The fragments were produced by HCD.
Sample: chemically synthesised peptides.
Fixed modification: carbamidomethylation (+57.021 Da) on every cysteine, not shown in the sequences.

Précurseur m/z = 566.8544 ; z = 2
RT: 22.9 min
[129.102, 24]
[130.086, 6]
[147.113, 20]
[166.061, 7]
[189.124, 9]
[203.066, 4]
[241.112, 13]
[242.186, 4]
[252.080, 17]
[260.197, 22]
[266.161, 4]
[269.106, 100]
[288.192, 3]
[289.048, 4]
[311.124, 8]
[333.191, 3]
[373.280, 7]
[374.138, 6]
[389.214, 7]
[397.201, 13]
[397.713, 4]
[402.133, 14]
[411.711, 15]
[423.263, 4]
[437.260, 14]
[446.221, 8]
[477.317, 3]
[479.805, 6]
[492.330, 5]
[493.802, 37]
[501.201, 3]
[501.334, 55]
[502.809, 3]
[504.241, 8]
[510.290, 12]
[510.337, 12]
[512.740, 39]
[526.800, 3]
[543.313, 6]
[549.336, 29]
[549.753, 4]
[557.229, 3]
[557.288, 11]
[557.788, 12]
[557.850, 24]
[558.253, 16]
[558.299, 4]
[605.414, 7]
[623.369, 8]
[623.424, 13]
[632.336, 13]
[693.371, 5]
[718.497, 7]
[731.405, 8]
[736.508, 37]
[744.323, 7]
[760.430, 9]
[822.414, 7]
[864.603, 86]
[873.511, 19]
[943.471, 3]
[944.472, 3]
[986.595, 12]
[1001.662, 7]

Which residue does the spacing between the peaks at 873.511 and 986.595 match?
For a gap of 113.084, the match is leucine or isoleucine (L/I), with residue mass 113.084.

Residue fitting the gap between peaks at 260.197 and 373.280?
Delta = 113.083; match: leucine or isoleucine (L/I) (residue mass 113.084).

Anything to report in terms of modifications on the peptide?
No modifications to list.

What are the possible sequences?
MHKLLHILK
Match confidence: 99%

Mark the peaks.
129.102 y1-H2O+, 130.086 y1-NH3+, 147.113 y1+, 241.112 a2+, 242.186 y2-H2O+, 260.197 y2+, 266.161 internal HK, 269.106 b2+, 373.280 y3+, 397.201 b3+, 437.260 b7++, 477.317 internal LLHI, 492.330 y4-H2O+, 493.802 b8++, 501.334 y8++, 510.290 b4+, 510.337 y4+, 557.850 prec-H2O++, 623.369 b5+, 623.424 y5+, 736.508 y6+, 760.430 b6+, 864.603 y7+, 873.511 b7+, 986.595 b8+, 1001.662 y8+

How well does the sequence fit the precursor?
The calculated m/z equals 566.8548; accordingly, the error equals -0.7 ppm.

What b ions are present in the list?
b2, b3, b4, b5, b6, b7 and b8.

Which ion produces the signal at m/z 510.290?
Ion b4+ is the peak at m/z 510.290: the first 4 residues (MHKL), charge 1+.